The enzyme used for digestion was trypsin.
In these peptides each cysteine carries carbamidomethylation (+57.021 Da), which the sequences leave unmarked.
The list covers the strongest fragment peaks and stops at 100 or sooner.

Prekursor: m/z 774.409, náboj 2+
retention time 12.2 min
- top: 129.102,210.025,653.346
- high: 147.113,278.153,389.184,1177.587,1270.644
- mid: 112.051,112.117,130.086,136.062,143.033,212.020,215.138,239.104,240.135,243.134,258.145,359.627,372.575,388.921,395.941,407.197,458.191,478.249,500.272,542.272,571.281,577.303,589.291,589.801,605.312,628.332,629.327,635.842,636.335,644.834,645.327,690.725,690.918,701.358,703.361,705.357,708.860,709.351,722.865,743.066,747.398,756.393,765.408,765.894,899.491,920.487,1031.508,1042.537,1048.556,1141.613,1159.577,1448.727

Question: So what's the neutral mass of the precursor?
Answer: Neutral mass = 2 × (m/z − 1.00728) = 1546.803 Da.

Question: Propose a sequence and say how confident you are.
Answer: IEKEQSKQAVEMK, 0.99

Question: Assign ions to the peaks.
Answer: y1-H2O at 129.102 | y1-NH3 at 130.086 | y1 at 147.113 | a2 at 215.138 | int. EK-H2O at 240.135 | b2 at 243.134 | int. EK at 258.145 | y2 at 278.153 | y3-H2O at 389.184 | y3 at 407.197 | b4 at 500.272 | y5 at 577.303 | y10^2 at 589.291 | b5 at 628.332 | b11^2 at 635.842 | y11-NH3^2 at 644.834 | y11^2 at 653.346 | b12^2 at 701.358 | y6 at 705.357 | y12-H2O^2 at 708.860 | y12-NH3^2 at 709.351 | precursor-H2O^2 at 765.408 | precursor-NH3^2 at 765.894 | y8 at 920.487 | y9-NH3 at 1031.508 | y9 at 1048.556 | b10 at 1141.613 | y10-H2O at 1159.577 | y10 at 1177.587

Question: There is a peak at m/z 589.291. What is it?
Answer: m/z 589.291 is due to y10^2, that is, the last 10 residues (EQSKQAVEMK), charge 2+.

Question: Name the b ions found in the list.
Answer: b2, b4, b5, b10, b11 and b12.

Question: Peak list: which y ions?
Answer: y1, y2, y3, y5, y6, y8, y9, y10 and y11.

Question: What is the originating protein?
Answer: Heterogeneous nuclear ribonucleoproteins C1/C2 (HNRNPC, P07910), residues 217 to 229.